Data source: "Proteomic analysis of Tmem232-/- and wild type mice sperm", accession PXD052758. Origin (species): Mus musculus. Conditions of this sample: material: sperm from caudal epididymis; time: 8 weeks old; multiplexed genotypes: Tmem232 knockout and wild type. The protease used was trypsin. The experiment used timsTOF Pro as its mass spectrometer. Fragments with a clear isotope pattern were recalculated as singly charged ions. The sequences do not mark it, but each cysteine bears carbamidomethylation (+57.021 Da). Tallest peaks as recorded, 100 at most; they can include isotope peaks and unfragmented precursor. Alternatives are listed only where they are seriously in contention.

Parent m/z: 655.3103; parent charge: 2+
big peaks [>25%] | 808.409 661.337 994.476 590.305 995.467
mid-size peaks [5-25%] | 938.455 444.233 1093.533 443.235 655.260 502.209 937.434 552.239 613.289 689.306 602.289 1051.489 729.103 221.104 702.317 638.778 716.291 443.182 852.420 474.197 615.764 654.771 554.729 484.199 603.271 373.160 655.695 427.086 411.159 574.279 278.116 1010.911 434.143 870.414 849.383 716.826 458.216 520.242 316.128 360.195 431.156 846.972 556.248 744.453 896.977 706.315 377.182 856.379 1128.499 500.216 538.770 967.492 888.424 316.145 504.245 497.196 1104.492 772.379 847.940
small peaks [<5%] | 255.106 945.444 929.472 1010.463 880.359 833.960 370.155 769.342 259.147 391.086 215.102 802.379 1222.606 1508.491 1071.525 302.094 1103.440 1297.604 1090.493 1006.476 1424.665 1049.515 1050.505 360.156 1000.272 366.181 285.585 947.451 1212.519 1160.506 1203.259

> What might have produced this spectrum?
DTVGEFAFPGNR, probability 99%

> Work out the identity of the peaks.
808.409: y7, 661.337: y6, 994.476: y9, 590.305: y5, 1093.533: y10, 443.235: y4, 502.209: b5, 937.434: y8, 702.317: b7-H2O, 484.199: b5-H2O, 849.383: b8-H2O, 538.770: y10-NH3(2+), 316.145: b3, 366.181: internal-FAF

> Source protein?
Epididymal-specific lipocalin-8 (Lcn8, Q924P3), residues 90 to 101.